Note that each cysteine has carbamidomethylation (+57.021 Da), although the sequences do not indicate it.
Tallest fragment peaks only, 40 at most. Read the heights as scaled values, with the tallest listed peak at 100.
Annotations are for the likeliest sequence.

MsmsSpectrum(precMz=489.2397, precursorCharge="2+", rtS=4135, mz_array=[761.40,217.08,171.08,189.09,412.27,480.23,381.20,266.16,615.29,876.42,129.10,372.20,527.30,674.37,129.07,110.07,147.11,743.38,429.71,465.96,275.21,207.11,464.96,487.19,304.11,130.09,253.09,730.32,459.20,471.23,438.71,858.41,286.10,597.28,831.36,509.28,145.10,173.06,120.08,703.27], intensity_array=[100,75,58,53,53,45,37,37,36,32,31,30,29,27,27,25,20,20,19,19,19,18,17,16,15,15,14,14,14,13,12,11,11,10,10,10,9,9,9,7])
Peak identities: y6 = 761.40; b2 = 217.08; a2 = 189.09; y3 = 412.27; p-H2O 2+ = 480.23; y6 2+ = 381.20; internal-HK = 266.16; y7 = 876.42; y1-H2O = 129.10; y6-H2O 2+ = 372.20; y4 = 527.30; y5 = 674.37; H immonium = 110.07; y1 = 147.11; y6-H2O = 743.38; y7-H2O 2+ = 429.71; y2 = 275.21; internal-SFDH = 487.19; b3 = 304.11; y1-NH3 = 130.09; internal-DH = 253.09; y7 2+ = 438.71; y7-H2O = 858.41; b3-H2O = 286.10; b7 = 831.36; y4-H2O = 509.28; F immonium = 120.08; b6 = 703.27
First choice: TDSFDHKK, 0.99
Theoretical neutral mass: 976.4614 Da | Mass error: +3.5 ppm | From protein: Parvalbumin alpha (PVALB, P20472) | Location: 22-29 | Precursor neutral mass: 976.465 Da

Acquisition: Taxonomy: Homo sapiens. Method used for fragmentation: HCD.